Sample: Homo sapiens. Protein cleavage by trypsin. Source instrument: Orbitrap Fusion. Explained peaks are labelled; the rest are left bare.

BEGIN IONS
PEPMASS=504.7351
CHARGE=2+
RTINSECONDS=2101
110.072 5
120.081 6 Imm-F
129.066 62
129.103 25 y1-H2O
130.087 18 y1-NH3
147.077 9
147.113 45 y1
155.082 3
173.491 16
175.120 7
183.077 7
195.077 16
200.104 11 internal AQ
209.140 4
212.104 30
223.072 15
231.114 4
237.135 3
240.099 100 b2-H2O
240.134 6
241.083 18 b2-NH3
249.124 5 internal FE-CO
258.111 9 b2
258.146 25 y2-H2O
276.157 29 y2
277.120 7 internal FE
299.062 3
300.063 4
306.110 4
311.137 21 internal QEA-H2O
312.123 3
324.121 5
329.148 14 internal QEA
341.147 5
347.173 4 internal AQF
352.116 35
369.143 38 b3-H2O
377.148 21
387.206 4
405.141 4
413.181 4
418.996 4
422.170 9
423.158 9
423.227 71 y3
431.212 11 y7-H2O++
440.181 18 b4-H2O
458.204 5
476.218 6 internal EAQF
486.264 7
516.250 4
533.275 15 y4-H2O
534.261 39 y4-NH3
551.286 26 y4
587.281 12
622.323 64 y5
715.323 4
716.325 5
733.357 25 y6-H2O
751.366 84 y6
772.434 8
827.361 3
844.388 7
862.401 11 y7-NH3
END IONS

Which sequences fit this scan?
EQEAQFEK
Match probability: 99%

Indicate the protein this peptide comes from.
Catenin delta-1 (CTNND1, O60716), residues 18 to 25.

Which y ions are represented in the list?
y1, y2, y3, y4, y5 and y6.